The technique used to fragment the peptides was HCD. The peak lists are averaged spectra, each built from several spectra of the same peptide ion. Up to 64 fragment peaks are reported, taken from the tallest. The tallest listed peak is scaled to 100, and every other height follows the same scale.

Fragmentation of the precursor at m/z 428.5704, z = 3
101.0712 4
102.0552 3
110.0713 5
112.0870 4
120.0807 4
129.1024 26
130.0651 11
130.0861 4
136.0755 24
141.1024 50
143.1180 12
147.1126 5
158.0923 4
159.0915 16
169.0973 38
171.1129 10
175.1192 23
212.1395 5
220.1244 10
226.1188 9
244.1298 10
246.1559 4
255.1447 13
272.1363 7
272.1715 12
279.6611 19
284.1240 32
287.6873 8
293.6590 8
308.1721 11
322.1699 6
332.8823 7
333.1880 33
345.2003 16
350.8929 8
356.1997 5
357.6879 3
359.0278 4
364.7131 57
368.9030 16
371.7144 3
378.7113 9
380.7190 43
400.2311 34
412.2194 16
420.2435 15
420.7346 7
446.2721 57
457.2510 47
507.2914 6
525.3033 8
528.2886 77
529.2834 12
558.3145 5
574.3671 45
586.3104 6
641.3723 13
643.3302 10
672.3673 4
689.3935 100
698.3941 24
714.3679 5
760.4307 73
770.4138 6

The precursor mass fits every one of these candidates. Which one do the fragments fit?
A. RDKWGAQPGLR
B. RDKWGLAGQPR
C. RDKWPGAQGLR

B; RDKWGLAGQPR.

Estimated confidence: 99%
Fragment matches:
101.07  immonium Q
112.09  immonium R-NH3
158.09  y1-NH3+
159.09  immonium W
175.12  y1+
255.14  y2-NH3+
272.14  b2+
272.17  y2+
293.66  b4++
322.17  b5++
378.71  b6++
400.23  b3+
457.25  y4+
528.29  y5+
529.28  y5+ isotope
558.31  a4+
586.31  b4+
641.37  y6+
643.33  b5+
698.39  y7+